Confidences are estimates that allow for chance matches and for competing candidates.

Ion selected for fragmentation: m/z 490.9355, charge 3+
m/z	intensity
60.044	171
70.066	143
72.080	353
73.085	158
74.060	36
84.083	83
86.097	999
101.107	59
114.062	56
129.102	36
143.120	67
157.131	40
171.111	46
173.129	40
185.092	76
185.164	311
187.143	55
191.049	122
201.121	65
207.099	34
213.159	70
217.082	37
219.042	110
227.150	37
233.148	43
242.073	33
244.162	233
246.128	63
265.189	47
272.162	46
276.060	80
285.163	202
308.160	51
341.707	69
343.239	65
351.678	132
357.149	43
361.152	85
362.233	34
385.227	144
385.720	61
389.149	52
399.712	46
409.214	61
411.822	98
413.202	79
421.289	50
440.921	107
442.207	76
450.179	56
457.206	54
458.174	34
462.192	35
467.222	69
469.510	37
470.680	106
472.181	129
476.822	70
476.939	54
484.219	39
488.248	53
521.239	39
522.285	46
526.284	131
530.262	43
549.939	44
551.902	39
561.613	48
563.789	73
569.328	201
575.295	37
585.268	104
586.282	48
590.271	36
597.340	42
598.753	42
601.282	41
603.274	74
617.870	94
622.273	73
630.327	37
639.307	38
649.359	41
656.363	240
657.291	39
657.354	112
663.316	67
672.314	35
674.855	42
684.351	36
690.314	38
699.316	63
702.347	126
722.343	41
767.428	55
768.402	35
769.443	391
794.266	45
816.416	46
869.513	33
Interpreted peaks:
- y1++, 74.060
- y2, 244.162
- y3, 343.239
- y5, 569.328
- y5++, 285.163
- y6, 656.363
- y7, 769.443
- y7++, 385.227
- b2, 219.042
- b3, 276.060
- b4, 389.149
- b6, 603.274
- b7, 702.347
- y1-H2O, 129.102
- y12-H2O++, 617.870
- b5-H2O, 472.181
- b6-H2O, 585.268
- b7-H2O, 684.351
- a2, 191.049
- a4, 361.152
- internal GL, 171.111
- internal LS-CO, 173.129
- internal SP, 185.092
- internal IV-CO, 185.164
- internal LS, 201.121
- internal IV, 213.159
- internal GLT, 272.162
- internal SPEV, 413.202
- immonium S, 60.044
- immonium P, 70.066
- immonium V, 72.080
- immonium L/I, 86.097
- immonium K, 101.107
Putative IDs:
  DCGLTIVLSPEVPK (very strong, 99%)
Molecular formula: C65H111N15O21S
Calculated monoisotopic mass: 1469.7800 Da
Error: +3.2 ppm
Share of listed intensity explained: 57%
Stretches of unproven order: D1-C2, T5-I6, P10-E11

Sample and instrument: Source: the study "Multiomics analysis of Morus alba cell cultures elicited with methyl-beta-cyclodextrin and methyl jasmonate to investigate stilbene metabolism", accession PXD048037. This sample is of Morus alba origin. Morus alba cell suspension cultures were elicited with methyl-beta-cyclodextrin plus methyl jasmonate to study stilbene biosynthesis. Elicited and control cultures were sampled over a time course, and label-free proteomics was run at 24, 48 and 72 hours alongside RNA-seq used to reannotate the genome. Conditions of this sample: material: suspension culture cells; extract: total protein, phenol extraction, tryptic digest. Cleaved with trypsin. Instrument: 6550 iFunnel Q-TOF LC/MS, CID.